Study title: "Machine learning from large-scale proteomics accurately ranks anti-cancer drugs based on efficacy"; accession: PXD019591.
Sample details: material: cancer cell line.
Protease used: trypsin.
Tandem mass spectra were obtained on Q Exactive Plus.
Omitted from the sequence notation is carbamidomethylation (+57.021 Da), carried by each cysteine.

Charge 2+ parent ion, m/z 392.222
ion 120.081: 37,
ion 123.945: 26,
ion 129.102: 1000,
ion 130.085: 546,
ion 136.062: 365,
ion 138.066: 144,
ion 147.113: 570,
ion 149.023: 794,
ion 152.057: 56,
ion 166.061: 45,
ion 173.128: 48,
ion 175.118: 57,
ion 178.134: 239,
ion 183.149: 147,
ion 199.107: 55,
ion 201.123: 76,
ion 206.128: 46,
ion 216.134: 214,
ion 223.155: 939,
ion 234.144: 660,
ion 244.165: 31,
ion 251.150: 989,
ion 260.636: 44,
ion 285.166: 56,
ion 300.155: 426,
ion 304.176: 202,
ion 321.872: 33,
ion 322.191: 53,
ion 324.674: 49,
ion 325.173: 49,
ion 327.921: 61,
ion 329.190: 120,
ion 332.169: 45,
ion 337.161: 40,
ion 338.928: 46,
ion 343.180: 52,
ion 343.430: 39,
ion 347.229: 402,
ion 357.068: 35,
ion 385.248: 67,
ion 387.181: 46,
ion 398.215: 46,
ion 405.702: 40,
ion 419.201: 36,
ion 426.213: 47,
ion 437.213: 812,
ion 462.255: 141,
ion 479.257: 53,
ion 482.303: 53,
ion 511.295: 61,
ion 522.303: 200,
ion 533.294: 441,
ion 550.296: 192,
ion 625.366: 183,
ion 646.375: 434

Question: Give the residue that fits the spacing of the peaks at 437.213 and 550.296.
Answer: The spacing comes out at 113.083. That corresponds to leucine or isoleucine (L/I), residue mass 113.084.

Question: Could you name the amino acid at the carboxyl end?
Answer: Residue: lysine (K).

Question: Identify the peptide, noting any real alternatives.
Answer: HLADLSK, probability 99%

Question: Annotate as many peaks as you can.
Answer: 129.10 -> y(1)-H2O, 130.09 -> y(1)-NH3, 147.11 -> y(1), 173.13 -> int LS-CO, 201.12 -> int LS, 216.13 -> y(2)-H2O, 223.16 -> a(2), 234.14 -> y(2), 251.15 -> b(2), 300.16 -> int LAD, 304.18 -> b(3)-H2O, 322.19 -> b(3), 347.23 -> y(3), 419.20 -> b(4)-H2O, 437.21 -> b(4), 462.26 -> y(4), 522.30 -> a(5), 533.29 -> y(5), 550.30 -> b(5), 646.38 -> y(6)

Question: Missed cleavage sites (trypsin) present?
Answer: Count: 0.

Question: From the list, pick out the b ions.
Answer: b2, b3, b4 and b5.